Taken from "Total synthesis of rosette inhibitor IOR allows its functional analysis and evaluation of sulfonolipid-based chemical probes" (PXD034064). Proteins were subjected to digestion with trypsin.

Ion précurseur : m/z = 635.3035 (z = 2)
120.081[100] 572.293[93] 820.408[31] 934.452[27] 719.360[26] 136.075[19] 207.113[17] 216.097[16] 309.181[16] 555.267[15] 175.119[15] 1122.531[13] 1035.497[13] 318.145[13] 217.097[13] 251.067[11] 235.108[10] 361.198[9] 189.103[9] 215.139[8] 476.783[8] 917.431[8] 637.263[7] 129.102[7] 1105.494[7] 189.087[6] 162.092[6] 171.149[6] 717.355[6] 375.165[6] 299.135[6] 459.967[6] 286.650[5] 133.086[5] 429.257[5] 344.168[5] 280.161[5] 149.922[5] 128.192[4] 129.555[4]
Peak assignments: immonium F 120.081, y1 175.119, int. ST 189.087, a2 207.113, int. TN 216.097, b2-H2O 217.097, b2 235.108, b3-H2O 318.145, y2-NH3 344.168, y2 361.198, y4-NH3 555.267, y4 572.293, y5 719.360, y6 820.408, y7-NH3 917.431, y7 934.452, y8 1035.497, y9-NH3 1105.494, y9 1122.531
Proposed sequence: FSTNTFPNWR, probability 99%
Mods: none
Calculated mass: 1268.5938 Da
Bonds covered: 8 of 9
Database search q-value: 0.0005